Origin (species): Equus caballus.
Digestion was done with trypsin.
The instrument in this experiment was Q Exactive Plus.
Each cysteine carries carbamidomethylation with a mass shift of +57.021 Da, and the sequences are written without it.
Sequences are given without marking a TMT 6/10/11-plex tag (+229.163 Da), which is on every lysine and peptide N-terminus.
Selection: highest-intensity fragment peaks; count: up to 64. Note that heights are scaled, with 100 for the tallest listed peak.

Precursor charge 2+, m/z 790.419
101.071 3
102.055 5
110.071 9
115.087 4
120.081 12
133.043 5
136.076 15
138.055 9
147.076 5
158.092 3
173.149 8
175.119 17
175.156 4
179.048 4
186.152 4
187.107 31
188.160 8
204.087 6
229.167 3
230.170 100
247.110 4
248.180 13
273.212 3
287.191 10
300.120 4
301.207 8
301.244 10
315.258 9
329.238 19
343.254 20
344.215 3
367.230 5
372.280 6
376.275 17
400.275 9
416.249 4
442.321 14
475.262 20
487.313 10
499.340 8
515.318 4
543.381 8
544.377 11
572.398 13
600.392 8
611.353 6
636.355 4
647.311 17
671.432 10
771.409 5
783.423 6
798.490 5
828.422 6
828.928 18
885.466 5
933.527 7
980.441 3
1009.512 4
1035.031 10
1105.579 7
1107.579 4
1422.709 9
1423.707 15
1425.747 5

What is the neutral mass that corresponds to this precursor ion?
With 1.00728 as the proton mass, (m/z − 1.00728) × 2 = 1578.823 Da.

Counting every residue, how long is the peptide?
13 residues long.

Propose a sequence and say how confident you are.
GLSLAFDGDSNVR (0.99)

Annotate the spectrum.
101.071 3 ?
102.055 5 ?
110.071 9 ?
115.087 4 ?
120.081 12 Imm-F
133.043 5 ?
136.076 15 ?
138.055 9 ?
147.076 5 ?
158.092 3 y1-NH3
173.149 8 ?
175.119 17 y1
175.156 4 ?
179.048 4 ?
186.152 4 ?
187.107 31 ?
188.160 8 ?
204.087 6 ?
229.167 3 ?
230.170 100 tag ion
247.110 4 ?
248.180 13 ?
273.212 3 ?
287.191 10 b1
300.120 4 ?
301.207 8 ?
301.244 10 ?
315.258 9 ?
329.238 19 ?
343.254 20 ?
344.215 3 ?
367.230 5 ?
372.280 6 a2
376.275 17 ?
400.275 9 b2
416.249 4 ?
442.321 14 ?
475.262 20 y4
487.313 10 b3
499.340 8 ?
515.318 4 ?
543.381 8 ?
544.377 11 ?
572.398 13 a4
600.392 8 b4
611.353 6 ?
636.355 4 ?
647.311 17 y6
671.432 10 b5
771.409 5 ?
783.423 6 ?
798.490 5 ?
828.422 6 ?
828.928 18 ?
885.466 5 ?
933.527 7 b7
980.441 3 y9
1009.512 4 ?
1035.031 10 ?
1105.579 7 b9
1107.579 4 ?
1422.709 9 ?
1423.707 15 ?
1425.747 5 ?

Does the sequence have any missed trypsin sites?
No missed sites.